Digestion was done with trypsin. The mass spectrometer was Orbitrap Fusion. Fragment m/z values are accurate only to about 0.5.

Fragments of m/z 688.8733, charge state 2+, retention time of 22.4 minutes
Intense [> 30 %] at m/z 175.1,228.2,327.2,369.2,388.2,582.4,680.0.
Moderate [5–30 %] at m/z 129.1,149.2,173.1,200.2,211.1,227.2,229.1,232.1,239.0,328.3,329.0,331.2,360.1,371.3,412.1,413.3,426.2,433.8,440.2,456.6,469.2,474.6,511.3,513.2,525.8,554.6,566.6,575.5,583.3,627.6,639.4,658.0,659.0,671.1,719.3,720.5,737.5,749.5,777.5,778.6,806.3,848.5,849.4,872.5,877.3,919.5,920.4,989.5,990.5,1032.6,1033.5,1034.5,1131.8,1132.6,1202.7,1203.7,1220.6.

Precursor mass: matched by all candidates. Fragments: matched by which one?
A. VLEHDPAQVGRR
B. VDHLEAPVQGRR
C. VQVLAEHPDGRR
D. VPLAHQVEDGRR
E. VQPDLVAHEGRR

(C)
Matches (b and y ions) = 7 for A, 8 for B, 17 for C, 6 for D and 10 for E.

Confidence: near certain, 99%
Assignments:
  175.1 y1
  200.2 a2
  211.1 b2-NH3
  228.2 b2
  327.2 b3
  331.2 y2
  369.2 y6 2+
  371.3 y3-NH3
  388.2 y3
  433.8 y7 2+
  440.2 b4
  469.2 y8 2+
  511.3 b5
  525.8 y9 2+
  575.5 y10 2+
  639.4 y11 2+
  680.0 precursor-H2O 2+
  737.5 y6
  749.5 a7
  777.5 b7
  778.6 b7 M+1
  849.4 y7-NH3
  919.5 y8-H2O
  920.4 y8-NH3
  989.5 b9
  990.5 b9 M+1
  1132.6 y10-NH3
  1202.7 b11
  1203.7 b11 M+1